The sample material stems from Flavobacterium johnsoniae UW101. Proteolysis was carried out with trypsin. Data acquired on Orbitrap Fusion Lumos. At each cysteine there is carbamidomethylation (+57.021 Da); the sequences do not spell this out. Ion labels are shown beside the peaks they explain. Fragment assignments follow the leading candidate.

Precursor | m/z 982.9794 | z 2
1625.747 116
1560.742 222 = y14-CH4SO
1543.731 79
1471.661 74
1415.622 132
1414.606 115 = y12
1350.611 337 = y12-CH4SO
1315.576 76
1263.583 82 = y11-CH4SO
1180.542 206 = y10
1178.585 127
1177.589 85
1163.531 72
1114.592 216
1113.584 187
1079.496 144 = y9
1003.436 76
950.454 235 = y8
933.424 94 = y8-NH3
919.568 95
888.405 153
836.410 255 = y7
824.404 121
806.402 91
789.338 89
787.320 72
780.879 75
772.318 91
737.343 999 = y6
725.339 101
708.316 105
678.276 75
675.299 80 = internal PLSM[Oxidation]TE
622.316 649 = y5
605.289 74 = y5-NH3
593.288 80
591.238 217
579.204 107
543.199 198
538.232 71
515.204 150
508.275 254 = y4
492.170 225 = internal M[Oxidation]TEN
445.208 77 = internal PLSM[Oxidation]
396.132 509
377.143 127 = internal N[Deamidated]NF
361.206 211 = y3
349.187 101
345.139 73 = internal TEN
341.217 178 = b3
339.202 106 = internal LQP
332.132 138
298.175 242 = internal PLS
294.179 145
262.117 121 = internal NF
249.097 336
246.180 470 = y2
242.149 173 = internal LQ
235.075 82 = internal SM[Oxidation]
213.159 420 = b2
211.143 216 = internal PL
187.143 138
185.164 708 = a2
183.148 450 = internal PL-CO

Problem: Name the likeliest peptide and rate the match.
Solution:
#1 VLQPLSM[Oxidation]TENVN[Deamidated]NFDVK (almost certain)

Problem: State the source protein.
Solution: Small ribosomal subunit protein uS9 (rpsI, A5FJH0), residues 46 to 62.

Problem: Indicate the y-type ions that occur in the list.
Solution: y2, y3, y4, y5, y6, y7, y8, y9, y10 and y12.